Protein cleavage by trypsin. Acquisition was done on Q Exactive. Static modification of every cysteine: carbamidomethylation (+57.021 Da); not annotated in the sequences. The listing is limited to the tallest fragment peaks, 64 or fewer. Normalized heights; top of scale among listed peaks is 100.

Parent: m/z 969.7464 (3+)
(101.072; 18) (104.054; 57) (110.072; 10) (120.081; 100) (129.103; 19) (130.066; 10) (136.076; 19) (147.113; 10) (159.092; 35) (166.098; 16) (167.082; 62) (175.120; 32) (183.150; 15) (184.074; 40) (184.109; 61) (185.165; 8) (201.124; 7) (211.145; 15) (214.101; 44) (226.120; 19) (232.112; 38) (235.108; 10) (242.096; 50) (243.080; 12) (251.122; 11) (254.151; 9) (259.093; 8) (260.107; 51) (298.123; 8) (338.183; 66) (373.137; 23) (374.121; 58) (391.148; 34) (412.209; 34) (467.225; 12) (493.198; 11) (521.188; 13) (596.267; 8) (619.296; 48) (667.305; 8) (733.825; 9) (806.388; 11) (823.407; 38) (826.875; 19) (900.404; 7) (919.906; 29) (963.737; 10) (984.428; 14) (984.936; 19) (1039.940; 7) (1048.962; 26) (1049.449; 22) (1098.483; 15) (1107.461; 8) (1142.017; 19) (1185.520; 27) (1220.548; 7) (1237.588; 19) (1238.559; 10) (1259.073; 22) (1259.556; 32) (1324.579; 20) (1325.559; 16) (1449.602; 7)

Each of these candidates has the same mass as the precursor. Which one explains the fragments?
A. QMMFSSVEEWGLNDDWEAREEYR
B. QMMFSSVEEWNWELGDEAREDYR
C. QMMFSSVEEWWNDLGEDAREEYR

QMMFSSVEEWWNDLGEDAREEYR, listed as C. Compare the matched b and y ions: 17 for A, 13 for B and 20 for C.

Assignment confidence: firm
Peaks accounted for: a1 101.07, M immonium 104.05, F immonium 120.08, Y immonium 136.08, W immonium 159.09, y1 175.12, a2 232.11, int FS 235.11, b2-H2O 242.10, b2-NH3 243.08, int EE 259.09, b2 260.11, y2 338.18, b3-H2O 373.14, b3-NH3 374.12, b3 391.15, y6^2 412.21, y3 467.23, b4-NH3 521.19, y4 596.27, y10^2 619.30, y12^2 733.83, y6-NH3 806.39, y6 823.41, y13^2 826.88, y14^2 919.91, prec-H2O^3 963.74, y15^2 984.43, y15^2 M+1 984.94, y16-H2O^2 1039.94, y16^2 1048.96, y8-H2O 1049.45, y17^2 1098.48, y9-NH3 1107.46, y18^2 1142.02, y19^2 1185.52, y10-NH3 1220.55, y10 1237.59, y20^2 1259.07, y21^2 1324.58, y12-NH3 1449.60